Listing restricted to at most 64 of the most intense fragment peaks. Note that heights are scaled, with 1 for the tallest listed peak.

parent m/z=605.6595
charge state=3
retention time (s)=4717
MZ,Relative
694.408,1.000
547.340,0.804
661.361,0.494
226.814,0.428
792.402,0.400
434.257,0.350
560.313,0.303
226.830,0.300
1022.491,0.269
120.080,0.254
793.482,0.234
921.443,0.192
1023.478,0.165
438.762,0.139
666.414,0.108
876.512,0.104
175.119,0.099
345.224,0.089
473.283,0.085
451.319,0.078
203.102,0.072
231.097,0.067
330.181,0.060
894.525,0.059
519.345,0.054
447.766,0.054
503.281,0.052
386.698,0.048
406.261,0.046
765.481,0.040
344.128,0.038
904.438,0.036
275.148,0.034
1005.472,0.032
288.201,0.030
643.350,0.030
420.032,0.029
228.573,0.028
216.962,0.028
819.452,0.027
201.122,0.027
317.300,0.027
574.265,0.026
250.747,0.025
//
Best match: [TMTpro]-EIFVTEMTSQGLR - 0.99
Formula: C73[13C]7H132N18[15N]2O25S | Calculated monoisotopic mass: 1813.9569 Da | Cleavages seen: 12 of 12 | Protein: TolB protein (Bd0632, Q6MQ52) | Position in protein: 571-583
Marked peaks:
ion	m/z
y1	175.119
y2	288.201
y3	345.224
y4	473.283
y5	560.313
y6	661.361
y7	792.402
y8	921.443
y9	1022.491
b1	434.257
b2	547.340
b3	694.408
b4	793.482
b5	894.525
y6-H2O	643.350
y9-NH3	1005.472
b5-H2O	876.512
a1	406.261
a2	519.345
a3	666.414
a4	765.481
VT internal	201.122
TE-CO internal	203.102
TE internal	231.097
imm. F	120.080

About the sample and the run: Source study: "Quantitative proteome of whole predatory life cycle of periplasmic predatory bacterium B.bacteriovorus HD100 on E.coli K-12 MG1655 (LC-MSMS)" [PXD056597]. Species of origin: Bdellovibrio bacteriovorus HD100. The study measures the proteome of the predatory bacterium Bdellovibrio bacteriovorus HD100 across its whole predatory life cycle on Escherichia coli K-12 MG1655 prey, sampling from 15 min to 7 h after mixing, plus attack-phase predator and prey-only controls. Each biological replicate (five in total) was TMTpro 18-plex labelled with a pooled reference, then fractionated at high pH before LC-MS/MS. The sample: strain: HD100 and K-12 MG1655; material: cell pellet; genotype: wild type; medium: Ca/HEPES buffer. Peptides were generated by digestion with trypsin. Spectra from Orbitrap Fusion Lumos.